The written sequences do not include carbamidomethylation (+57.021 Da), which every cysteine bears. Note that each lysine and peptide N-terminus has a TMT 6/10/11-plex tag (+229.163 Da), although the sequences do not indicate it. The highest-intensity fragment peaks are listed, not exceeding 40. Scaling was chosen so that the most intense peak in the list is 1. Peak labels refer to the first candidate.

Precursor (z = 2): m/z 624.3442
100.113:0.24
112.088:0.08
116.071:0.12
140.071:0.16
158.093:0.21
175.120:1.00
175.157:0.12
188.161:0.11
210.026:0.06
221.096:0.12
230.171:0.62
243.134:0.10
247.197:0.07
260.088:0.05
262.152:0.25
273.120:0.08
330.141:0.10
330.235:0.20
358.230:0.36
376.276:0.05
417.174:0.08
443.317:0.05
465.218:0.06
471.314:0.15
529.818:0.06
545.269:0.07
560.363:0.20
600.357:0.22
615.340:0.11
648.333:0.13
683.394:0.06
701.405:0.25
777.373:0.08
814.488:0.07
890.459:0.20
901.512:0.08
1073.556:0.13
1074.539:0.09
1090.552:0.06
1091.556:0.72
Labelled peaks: 175.120: y1, 648.333: y6, 777.373: y7, 890.459: y8, 358.230: b1, 471.314: b2, 600.357: b3, 701.405: b4, 814.488: b5, 158.093: y1-NH3, 273.120: y2-NH3, 330.141: y3-NH3, 417.174: y4-NH3, 683.394: b4-H2O, 330.235: a1, 443.317: a2, 615.340: precursor-H2O^2+, 243.134: internal-LE, 260.088: internal-SGD, 112.088: imm(R-NH3), 230.171: whole tag
Peptide matches: {"QLETLSGDR": "very high, 99%"}
Elemental formula: C49[13C]4H91N14[15N]O19
Calculated mass: 1246.6720 Da
Precursor mass error: +1.5 ppm
Matched intensity: 60%
Taxon: Mus musculus
Measured neutral mass: 1246.674 Da
Order taken from the database: S6-D8

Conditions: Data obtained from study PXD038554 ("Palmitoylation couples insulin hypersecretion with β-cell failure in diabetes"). Species sampled: Mus musculus. Islet lysates blocked with MMTS, palmitoylated proteins captured on thiopropyl-sepharose with hydroxylamine cleavage (acyl-RAC), trypsin digested, TMT10plex labelled, nano-LC-MS/MS on Q Exactive HF. Sample details: material: pancreatic islets; extract: acyl-RAC palmitoylated protein enrichment. The sample was digested using trypsin. Instrument = Q Exactive HF.